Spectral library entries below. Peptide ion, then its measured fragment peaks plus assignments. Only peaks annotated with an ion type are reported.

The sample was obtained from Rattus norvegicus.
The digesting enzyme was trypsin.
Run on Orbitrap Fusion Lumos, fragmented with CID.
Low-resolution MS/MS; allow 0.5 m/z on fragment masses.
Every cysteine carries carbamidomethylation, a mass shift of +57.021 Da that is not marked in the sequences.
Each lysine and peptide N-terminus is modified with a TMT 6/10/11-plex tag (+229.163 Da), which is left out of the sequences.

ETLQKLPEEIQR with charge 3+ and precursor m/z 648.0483
```
586.5 : 100 (b6^2)
530.0 : 49 (b5^2)
884.3 : 47 (y7 or b11^2)
763.8 : 41 (b9^2)
771.4 : 41 (y6)
699.6 : 41 (b8^2)
820.8 : 33 (b10^2)
792.8 : 29 (y11^2)
642.3 : 24 (parent-H2O^3)
416.3 : 21 (y3)
545.3 : 21 (y4)
772.4 : 19 (y6 M+1)
685.6 : 13 (y9^2)
742.2 : 12 (y10^2)
621.4 : 10 (y8^2)
573.3 : 9 (b3)
701.3 : 6 (b4)
546.2 : 6 (y4 M+1)
460.3 : 6 (b2)
417.3 : 5 (y3 M+1)
331.1 : 4 (a1)
359.2 : 4 (b1)
1171.7 : 4 (b6)
```
Probability correct: 99%

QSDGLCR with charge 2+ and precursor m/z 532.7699
```
505.2 : 100 (y4)
560.2 : 94 (b3)
523.9 : 74 (parent-H2O^2)
730.4 : 22 (b5)
890.4 : 16 (b6)
707.2 : 15 (y6)
617.3 : 9 (b4)
358.3 : 8 (b1)
175.1 : 7 (y1)
318.1 : 6 (y2-NH3)
702.4 : 5 (a5)
445.2 : 5 (b2)
330.3 : 4 (a1)
561.3 : 4 (b3 M+1)
620.3 : 3 (y5)
```
Probability correct: 95%

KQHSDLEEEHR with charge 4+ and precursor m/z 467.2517
```
352.2 : 100 (b5^3)
527.8 : 86 (b5^2)
432.9 : 69 (b7^3)
570.2 : 52 (y4)
426.7 : 41 (b3^2)
649.0 : 36 (b7^2)
406.9 : 34 (y6^2)
584.4 : 29 (b6^2)
389.9 : 29 (b6^3)
312.2 : 28 (y2)
518.9 : 24 (b5-H2O^2 or b9^3)
441.1 : 19 (y3)
699.3 : 18 (y5)
507.9 : 13 (y8^2)
175.1 : 11 (y1)
571.2 : 10 (y4 M+1)
812.4 : 8 (y6)
700.2 : 5 (y5 M+1)
```
Probability correct: 99%

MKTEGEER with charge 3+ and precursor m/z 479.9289
```
567.7 : 100 (b6^2)
632.4 : 45 (b7^2)
175.1 : 12 (y1)
286.2 : 9 (y2-H2O)
503.4 : 7 (b5^2)
490.2 : 5 (y4)
539.3 : 4 (y7^2)
158.1 : 2 (y1-NH3)
```
Probability correct: 99%